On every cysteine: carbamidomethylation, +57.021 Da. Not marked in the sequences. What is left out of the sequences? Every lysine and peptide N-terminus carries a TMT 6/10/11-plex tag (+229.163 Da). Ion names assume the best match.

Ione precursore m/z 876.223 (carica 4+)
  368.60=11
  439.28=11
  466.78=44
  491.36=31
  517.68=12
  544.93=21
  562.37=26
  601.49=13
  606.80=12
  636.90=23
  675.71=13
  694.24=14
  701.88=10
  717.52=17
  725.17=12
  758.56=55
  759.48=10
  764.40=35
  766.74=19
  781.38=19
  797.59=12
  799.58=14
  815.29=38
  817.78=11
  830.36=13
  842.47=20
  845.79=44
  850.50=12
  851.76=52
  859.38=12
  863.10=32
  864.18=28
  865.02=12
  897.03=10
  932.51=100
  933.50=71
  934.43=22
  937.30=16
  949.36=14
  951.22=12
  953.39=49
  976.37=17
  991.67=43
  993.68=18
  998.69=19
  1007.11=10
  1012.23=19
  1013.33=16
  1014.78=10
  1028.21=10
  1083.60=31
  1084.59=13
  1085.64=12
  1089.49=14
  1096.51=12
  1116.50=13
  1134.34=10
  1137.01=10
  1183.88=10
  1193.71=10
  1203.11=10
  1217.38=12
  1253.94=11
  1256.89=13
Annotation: 439.28 = b3-H2O or b7²⁺, 466.78 = y6²⁺, 491.36 = y2, 562.37 = y3, 758.56 = b13²⁺, 764.40 = b6, 799.58 = y12²⁺, 815.29 = b14²⁺, 932.51 = y6, 933.50 = y6 13C, 953.39 = b16²⁺, 991.67 = b8, 1083.60 = b18²⁺
Likeliest peptide: VAGPPILNPIANEIYLNFESSTPCLADK
Confidence: 90%
Mods: only the fixed ones | Monoisotopic mass: 3500.8631 Da | Protein's organism: Homo sapiens | Observed mass: 3500.863 Da

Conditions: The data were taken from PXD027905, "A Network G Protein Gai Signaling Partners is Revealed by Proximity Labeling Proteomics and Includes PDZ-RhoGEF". The sample was obtained from Homo sapiens. Digestion protease: trypsin. Mass spectrometer Orbitrap Fusion, fragmentation CID. The fragment scans are low resolution (about ±0.5 m/z).